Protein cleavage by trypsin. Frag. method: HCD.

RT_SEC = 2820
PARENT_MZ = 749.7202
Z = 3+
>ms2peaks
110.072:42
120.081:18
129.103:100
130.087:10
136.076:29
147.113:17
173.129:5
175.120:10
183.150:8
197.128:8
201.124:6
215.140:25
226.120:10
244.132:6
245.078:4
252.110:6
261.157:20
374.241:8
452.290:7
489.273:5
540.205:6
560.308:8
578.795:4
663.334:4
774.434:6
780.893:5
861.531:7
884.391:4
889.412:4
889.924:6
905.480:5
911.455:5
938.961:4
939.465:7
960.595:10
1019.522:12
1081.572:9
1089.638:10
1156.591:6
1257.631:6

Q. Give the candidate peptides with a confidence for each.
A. EIKVDEYITHNMTLADINK, probability 90%

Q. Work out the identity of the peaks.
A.
  110.072 imm. H
  129.103 y1-18
  130.087 y1-17
  136.076 imm. Y
  147.113 y1
  215.140 a2
  244.132 y2-17
  245.078 int(DE)
  252.110 int(HN)
  261.157 y2
  374.241 y3
  452.290 b4-18
  489.273 y4
  560.308 y5
  578.795 y10^2
  774.434 y7
  905.480 y8
  938.961 y16^2
  939.465 y16^2 iso1
  1019.522 y9
  1156.591 y10
  1257.631 y11